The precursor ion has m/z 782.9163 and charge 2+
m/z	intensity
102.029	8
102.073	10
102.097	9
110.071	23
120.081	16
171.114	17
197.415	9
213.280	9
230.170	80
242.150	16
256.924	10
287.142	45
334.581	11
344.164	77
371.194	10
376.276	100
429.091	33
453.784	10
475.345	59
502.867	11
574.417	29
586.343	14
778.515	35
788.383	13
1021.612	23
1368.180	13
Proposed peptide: (+42.01)-MLGAEGGEGFVVK(+229.16) (prob. 99%)
Modified residues: acetylation on the N-terminus and a TMT 6/10/11-plex tag on K13
Formula: C67[13C]4H114N15[15N]O21S
Share of listed intensity explained: 65%
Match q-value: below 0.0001
Measured neutral mass: 1563.818 Da
Matched peaks: imm. F = 120.081, internal LG = 171.114, cleaved tag = 230.170, internal LGA = 242.150, b2 = 287.142, b3 = 344.164, internal LGAE = 371.194, y1 = 376.276, y2 = 475.345, y3 = 574.417

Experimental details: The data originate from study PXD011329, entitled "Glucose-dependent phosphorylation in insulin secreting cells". The analysed material came from Rattus norvegicus. Conditions of this sample: strain: INS-1E; material: cell lysate; medium: Krebs-Ringer bicarbonate HEPES buffer; multiplexed conditions: high glucose 16.7 mM and low glucose 2.5 mM at 5, 30 and 60 min. Digestion protease: trypsin. Which instrument? LTQ Orbitrap Elite.